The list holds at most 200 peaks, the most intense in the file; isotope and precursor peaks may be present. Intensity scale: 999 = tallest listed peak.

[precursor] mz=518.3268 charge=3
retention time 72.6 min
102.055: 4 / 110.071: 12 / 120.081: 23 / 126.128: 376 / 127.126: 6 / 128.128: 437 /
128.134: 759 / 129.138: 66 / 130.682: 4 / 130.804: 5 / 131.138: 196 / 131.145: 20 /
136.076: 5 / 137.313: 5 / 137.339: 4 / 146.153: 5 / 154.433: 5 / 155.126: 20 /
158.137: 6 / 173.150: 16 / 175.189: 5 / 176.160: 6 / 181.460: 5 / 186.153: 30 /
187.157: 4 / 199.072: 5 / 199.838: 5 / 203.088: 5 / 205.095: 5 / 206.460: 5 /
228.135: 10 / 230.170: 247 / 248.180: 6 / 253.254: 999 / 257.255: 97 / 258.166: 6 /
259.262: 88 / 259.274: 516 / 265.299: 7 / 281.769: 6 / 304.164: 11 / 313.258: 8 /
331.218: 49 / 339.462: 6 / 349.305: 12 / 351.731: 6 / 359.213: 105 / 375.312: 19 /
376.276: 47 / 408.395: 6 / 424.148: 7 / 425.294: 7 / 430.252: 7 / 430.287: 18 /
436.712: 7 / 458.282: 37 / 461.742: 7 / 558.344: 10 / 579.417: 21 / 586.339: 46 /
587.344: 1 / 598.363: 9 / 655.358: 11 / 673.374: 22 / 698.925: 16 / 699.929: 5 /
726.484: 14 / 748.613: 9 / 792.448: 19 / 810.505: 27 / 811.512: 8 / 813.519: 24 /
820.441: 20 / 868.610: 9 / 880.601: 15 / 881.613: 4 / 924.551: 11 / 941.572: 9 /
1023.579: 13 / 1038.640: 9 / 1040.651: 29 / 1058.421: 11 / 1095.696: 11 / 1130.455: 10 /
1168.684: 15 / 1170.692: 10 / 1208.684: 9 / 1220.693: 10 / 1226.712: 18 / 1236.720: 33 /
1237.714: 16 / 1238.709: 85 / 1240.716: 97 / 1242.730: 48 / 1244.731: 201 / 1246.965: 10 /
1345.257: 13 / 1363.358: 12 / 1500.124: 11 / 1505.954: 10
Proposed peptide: [TMT6plex]-EVQSFK[TMT6plex]K[TMT6plex], 0.90
PTMs: a TMT 6/10/11-plex tag on the N-terminus, a TMT 6/10/11-plex tag on K6 and a TMT 6/10/11-plex tag on K7; Formula: C63[13C]12H124N13[15N]3O18; Bond coverage: 6 of 6; Observed mass: 1551.959 Da; Order not shown by the fragments: none
Peak labels:
  102.055 immonium E
  120.081 immonium F
  126.128 reporter ion
  127.126 reporter ion
  128.128 reporter ion
  128.134 reporter ion
  129.138 reporter ion
  131.138 reporter ion
  131.145 reporter ion
  230.170 intact tag
  331.218 a1
  359.213 b1
  376.276 y1
  430.287 a2
  458.282 b2
  558.344 a3
  586.339 b3
  587.344 b3 isotope
  655.358 b4-H2O
  673.374 b4
  792.448 a5
  820.441 b5
  880.601 y3
  1095.696 y5

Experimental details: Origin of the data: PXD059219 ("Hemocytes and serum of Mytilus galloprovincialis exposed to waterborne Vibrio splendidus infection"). The sample was taken from Mytilus galloprovincialis. Proteins were proteolysed with trypsin. MS instrument: LTQ Orbitrap Elite.